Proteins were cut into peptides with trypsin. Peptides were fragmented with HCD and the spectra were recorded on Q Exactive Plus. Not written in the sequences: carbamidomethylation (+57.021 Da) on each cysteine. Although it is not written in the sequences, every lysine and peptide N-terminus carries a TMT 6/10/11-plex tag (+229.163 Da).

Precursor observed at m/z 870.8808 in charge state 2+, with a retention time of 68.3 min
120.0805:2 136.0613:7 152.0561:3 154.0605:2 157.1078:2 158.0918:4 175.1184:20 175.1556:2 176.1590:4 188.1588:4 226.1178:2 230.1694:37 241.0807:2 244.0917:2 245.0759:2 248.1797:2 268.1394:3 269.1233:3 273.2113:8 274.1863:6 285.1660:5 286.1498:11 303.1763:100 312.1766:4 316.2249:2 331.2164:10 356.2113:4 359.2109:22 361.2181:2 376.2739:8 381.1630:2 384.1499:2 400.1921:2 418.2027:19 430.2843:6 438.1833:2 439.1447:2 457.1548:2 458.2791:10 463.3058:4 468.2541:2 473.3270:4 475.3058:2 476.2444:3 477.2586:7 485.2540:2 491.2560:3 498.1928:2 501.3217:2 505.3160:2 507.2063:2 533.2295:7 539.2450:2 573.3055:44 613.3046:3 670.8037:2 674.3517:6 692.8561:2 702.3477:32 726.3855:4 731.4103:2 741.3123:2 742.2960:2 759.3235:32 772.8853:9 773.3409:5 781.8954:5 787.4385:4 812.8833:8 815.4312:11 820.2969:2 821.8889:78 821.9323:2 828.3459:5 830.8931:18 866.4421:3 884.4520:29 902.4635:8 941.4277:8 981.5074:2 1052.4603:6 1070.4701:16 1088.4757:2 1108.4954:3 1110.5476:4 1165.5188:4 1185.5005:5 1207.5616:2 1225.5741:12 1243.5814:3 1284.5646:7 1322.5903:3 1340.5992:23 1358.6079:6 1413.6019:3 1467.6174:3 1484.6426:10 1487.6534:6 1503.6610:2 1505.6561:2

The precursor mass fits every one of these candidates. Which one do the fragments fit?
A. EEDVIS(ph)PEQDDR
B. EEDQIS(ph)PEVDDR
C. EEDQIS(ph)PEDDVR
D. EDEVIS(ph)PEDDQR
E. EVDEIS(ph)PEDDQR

Pick E, EVDEIS(ph)PEDDQR. Number of matched b and y ions: 6 for A, 3 for B, 4 for C, 8 for D and 10 for E.

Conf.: very high
Marked peaks: 157.1078 = y1-H2O; 158.0918 = y1-NH3; 175.1184 = y1; 230.1694 = tag ion; 244.0917 = int(DQ); 245.0759 = int(DE); 285.1660 = y2-H2O; 286.1498 = y2-NH3; 303.1763 = y2; 331.2164 = a1; 359.2109 = b1; 400.1921 = y3-H2O; 418.2027 = y3; 430.2843 = a2; 457.1548 = int(PEDD); 458.2791 = b2; 533.2295 = y4; 573.3055 = b3; 674.3517 = a4; 702.3477 = b4; 741.3123 = y6-H2O; 742.2960 = y6-NH3; 759.3235 = y6; 787.4385 = a5; 815.4312 = b5; 821.8889 = precursor-H3PO4++; 828.3459 = y7-H3PO4; 884.4520 = b6-H3PO4; 941.4277 = y8-H3PO4; 981.5074 = b7-H3PO4; 1070.4701 = y9-H3PO4; 1110.5476 = b8-H3PO4; 1185.5005 = y10-H3PO4; 1225.5741 = b9-H3PO4; 1284.5646 = y11-H3PO4; 1340.5992 = b10-H3PO4